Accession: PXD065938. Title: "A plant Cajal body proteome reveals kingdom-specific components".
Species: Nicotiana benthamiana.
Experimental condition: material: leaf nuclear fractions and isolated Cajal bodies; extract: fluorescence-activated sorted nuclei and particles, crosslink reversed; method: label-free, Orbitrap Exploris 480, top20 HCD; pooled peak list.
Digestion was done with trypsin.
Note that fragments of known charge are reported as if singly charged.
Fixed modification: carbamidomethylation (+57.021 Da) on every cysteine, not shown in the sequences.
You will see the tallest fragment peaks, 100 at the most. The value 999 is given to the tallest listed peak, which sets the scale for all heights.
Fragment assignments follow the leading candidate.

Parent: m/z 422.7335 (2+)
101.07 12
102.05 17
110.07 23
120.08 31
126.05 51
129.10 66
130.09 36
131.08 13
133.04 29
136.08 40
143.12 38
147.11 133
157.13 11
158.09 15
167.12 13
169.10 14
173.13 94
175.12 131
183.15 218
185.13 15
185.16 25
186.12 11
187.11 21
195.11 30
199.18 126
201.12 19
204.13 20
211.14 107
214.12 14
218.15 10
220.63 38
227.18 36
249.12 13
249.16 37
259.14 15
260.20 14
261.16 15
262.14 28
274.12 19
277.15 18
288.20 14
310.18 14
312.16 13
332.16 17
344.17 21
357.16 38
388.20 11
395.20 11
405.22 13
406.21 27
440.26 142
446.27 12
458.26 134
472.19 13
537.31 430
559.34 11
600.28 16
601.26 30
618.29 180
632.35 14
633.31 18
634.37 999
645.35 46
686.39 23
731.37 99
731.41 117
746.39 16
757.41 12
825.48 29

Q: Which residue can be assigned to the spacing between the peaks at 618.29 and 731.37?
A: With a residue mass of 113.08, leucine or isoleucine (L/I) matches the gap of 113.08.

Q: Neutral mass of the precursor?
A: With 1.00728 as the proton mass, (m/z − 1.00728) × 2 = 843.452 Da.

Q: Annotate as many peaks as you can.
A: y1 = 147.11, y2 = 262.14, y4 = 458.26, y5 = 618.29, y6 = 731.37, b2 = 227.18, y1-H2O = 129.10, y1-NH3 = 130.09, y5-H2O = 600.28, y5-NH3 = 601.26, a2 = 199.18, C(cam) immonium = 133.04

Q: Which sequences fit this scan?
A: ILCPVDK
Match probability: 98%

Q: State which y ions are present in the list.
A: y1, y2, y4, y5 and y6.

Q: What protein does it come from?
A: KH domain-containing protein At4g18375 (LOC104248403, A0A1U7YLU5, Nicotiana sylvestris), residues 343 to 349; number of other genes with the same peptide: 2.

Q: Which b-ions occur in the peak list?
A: b2.